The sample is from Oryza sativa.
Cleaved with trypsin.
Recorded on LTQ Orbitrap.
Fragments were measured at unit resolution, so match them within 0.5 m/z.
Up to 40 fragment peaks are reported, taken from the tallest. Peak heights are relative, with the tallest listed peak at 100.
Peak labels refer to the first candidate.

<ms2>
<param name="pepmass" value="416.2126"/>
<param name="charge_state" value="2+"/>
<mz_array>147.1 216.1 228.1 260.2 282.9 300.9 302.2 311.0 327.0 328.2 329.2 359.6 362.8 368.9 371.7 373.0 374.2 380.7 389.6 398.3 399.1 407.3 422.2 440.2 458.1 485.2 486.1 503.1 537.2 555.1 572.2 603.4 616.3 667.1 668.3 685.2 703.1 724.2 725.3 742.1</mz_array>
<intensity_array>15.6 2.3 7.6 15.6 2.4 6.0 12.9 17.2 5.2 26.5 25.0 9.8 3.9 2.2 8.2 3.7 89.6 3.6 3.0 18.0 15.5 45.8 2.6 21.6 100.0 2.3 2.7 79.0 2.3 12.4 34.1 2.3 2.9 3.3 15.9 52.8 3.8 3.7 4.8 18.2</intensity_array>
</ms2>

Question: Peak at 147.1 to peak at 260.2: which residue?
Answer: The spacing comes out at 113.1. That corresponds to leucine or isoleucine (L/I), residue mass 113.1.

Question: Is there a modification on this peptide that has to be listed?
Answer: Modifications to report: none.

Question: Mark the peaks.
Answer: y2 = 147.1 | b3 = 216.1 | y3 = 260.2 | b4-H2O = 311.0 | y4 = 374.2 | p-H2O(2+) = 407.3 | b5-H2O = 440.2 | b5 = 458.1 | y5-H2O = 485.2 | y5-NH3 = 486.1 | y5 = 503.1 | b6-NH3 = 555.1 | b6 = 572.2 | y6 = 616.3 | b7-NH3 = 668.3 | b7 = 685.2 | b8-H2O = 724.2 | b8-NH3 = 725.3 | b8 = 742.1

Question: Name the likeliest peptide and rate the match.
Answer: GASIENIGA
How sure: 99%